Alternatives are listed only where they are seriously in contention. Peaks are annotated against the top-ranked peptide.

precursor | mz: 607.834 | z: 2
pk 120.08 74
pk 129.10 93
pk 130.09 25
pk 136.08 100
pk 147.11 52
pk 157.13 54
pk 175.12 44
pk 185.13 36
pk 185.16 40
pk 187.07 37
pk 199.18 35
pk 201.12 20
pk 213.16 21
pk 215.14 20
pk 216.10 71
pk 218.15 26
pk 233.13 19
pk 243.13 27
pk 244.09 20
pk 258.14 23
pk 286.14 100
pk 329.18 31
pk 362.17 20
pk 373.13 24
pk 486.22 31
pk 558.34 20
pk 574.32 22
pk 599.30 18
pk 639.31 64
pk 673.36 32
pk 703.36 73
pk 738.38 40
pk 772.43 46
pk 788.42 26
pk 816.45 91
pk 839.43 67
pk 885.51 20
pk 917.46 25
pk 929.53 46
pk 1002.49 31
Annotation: 147.11: y1 | 218.15: y2 | 574.32: y5 | 703.36: y6 | 816.45: y7 | 929.53: y8 | 187.07: b2 | 286.14: b3 | 129.10: y1-H2O | 130.09: y1-NH3 | 201.12: y2-NH3 | 258.14: a3 | 373.13: int EDQ | 486.22: int IEDQ
Best candidate: ADVLIEDQLAK
Conf.: 50%
Other possibilities: ADVLIEDQIAK - 50%
The sequence fits with Ile and with Leu.
Neutral mass: 1213.653 Da
Likely co-fragmented peptide: NPYTVFESTR/2 at m/z 607.30, with 175.12: y1 | 639.31: y5 | 738.38: y6 | 839.43: y7 | 1002.49: y8

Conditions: Proteins were digested with trypsin. Which instrument and fragmentation? Q Exactive HF and HCD.